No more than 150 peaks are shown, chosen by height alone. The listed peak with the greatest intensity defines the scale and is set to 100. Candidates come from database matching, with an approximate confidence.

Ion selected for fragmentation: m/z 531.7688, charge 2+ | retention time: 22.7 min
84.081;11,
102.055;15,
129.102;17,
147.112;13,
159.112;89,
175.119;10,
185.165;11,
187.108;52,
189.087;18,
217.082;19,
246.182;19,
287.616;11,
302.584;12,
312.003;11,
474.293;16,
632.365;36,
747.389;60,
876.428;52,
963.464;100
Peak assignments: 147.112 y(1), 246.182 y(2), 474.293 y(4), 632.365 y(6), 747.389 y(7), 876.428 y(8), 963.464 y(9), 187.108 b(2), 129.102 y(1)-H2O, 159.112 a(2), 189.087 internal-SE-CO, 217.082 internal-SE, 84.081 immonium K-NH3, 102.055 immonium E
First choice: VSEDGTVEVK 99%
Formula: C44H75N11O19 | Theoretical neutral mass: 1061.5241 Da | Precursor mass error: -1.0 ppm | Share of listed intensity explained: 90% | Bonds covered: 7 of 9 | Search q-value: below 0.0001

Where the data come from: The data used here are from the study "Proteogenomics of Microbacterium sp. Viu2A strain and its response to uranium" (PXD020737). Species: Microbacterium sp. Recorded for this sample: strain: Viu2A. Digestion enzyme: trypsin. Acquisition instrument: Q Exactive HF.